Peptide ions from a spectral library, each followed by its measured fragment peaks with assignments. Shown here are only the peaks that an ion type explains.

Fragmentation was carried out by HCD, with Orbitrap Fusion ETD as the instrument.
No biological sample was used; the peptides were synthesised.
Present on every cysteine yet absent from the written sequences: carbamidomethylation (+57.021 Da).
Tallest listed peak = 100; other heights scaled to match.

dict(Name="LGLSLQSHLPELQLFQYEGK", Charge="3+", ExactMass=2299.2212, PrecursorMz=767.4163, ions=[(101.071,9.8,"Q immonium"),(110.071,5.9,"H immonium"),(120.081,35.7,"F immonium"),(129.102,10.9,"y(1)-H2O"),(136.076,10.5,"Y immonium"),(143.118,14.2,"a(2)"),(147.112,12.3,"y(1)"),(171.112,19.3,"b(2)"),(201.123,10.1,"internal-LS"),(204.134,37.9,"y(2)"),(225.097,11.5,"internal-SH"),(276.138,12.3,"internal-FQ"),(333.175,11.2,"y(3)"),(338.182,11.1,"internal-SHL"),(353.218,18.4,"b(4)-H2O"),(496.239,52.3,"y(4)"),(579.329,15.7,"b(11)-H2O++"),(588.323,30.7,"b(11)++"),(624.304,33.5,"y(5)"),(676.348,13.0,"y(11)++"),(708.900,12.5,"b(13)++"),(771.371,100.0,"y(6)"),(836.459,43.9,"b(8)"),(884.456,75.4,"y(7)"),(931.516,13.8,"b(9)-H2O"),(949.546,43.7,"b(9)"),(965.498,15.6,"y(16)++"),(995.500,11.8,"y(8)-NH3"),(1009.036,62.8,"y(17)++"),(1012.510,44.5,"y(8)"),(1094.069,32.9,"y(19)++"),(1094.589,47.8,"y(19)++ iso1"),(1175.652,20.6,"b(11)"),(1351.688,67.3,"y(11)")])
ID confidence: high, 99%

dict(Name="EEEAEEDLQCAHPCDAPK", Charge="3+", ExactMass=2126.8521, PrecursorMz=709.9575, ions=[(102.055,16.2,"a(1)"),(110.071,13.1,"H immonium"),(129.102,20.1,"y(1)-H2O"),(147.112,18.5,"y(1)"),(173.093,9.3,"internal-EA-CO"),(201.087,24.0,"internal-EA"),(231.097,20.1,"a(2)"),(241.081,71.3,"b(2)-H2O"),(244.164,18.0,"y(2)"),(259.092,42.9,"b(2)"),(284.125,10.2,"internal-DAP"),(315.202,16.0,"y(3)"),(370.125,55.9,"b(3)-H2O"),(441.161,18.6,"b(4)-H2O"),(583.247,20.7,"y(10)-H2O++"),(648.792,22.0,"y(11)++"),(687.307,100.0,"y(6)"),(706.302,70.6,"y(12)++"),(761.832,40.1,"y(13)-H2O++"),(770.829,84.2,"y(13)++"),(824.370,21.6,"y(7)"),(826.346,20.2,"y(14)-H2O++"),(835.348,42.7,"y(14)++"),(870.871,47.7,"y(15)++"),(935.394,18.6,"y(16)++"),(1055.443,40.0,"y(9)"),(1183.484,16.2,"y(10)")])
ID confidence: high, 99%